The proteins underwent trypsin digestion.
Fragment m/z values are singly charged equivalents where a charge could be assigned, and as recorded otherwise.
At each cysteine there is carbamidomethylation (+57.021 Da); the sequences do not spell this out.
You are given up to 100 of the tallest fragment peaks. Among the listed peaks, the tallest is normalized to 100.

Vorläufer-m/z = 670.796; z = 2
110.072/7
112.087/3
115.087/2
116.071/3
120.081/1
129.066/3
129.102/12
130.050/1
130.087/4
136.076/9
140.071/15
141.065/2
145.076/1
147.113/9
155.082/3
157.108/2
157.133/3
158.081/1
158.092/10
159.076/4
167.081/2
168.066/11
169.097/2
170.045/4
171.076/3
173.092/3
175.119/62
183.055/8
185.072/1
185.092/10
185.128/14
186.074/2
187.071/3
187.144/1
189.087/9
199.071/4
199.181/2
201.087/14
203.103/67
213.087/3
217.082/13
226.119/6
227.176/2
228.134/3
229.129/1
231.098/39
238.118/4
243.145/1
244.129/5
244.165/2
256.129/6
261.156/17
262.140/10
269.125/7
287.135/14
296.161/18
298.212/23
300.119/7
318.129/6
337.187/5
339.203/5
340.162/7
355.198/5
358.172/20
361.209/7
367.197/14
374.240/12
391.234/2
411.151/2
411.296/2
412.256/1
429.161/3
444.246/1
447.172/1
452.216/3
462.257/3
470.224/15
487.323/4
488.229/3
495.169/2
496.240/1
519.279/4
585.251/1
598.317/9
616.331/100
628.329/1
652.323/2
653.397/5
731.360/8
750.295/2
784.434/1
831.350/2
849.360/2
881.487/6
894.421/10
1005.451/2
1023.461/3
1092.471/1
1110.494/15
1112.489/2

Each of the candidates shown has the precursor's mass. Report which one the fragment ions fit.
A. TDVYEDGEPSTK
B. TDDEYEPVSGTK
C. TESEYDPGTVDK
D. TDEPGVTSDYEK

(C)
Totals of matched b and y ions: 2 for A, 2 for B, 13 for C and 2 for D.

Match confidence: 0.99
Matched peaks:
129.102,y1-H2O
130.087,y1-NH3
136.076,immonium Y
141.065,internal-GT-H2O
147.113,y1
155.082,internal-PG
159.076,internal-GT
189.087,internal-ES-CO
199.071,internal-ES-H2O
203.103,a2
213.087,b2-H2O
217.082,internal-ES
231.098,b2
238.118,internal-PGT-H2O
244.129,y2-H2O
256.129,internal-PGT
262.140,y2
300.119,b3-H2O
318.129,b3
355.198,internal-PGTV
361.209,y3
429.161,b4-H2O
444.246,y4-H2O
447.172,b4
462.257,y4
470.224,internal-PGTVD
495.169,internal-SEYD
519.279,y5
598.317,y6-H2O
616.331,y6
731.360,y7
894.421,y8
1005.451,y9-H2O
1023.461,y9
1110.494,y10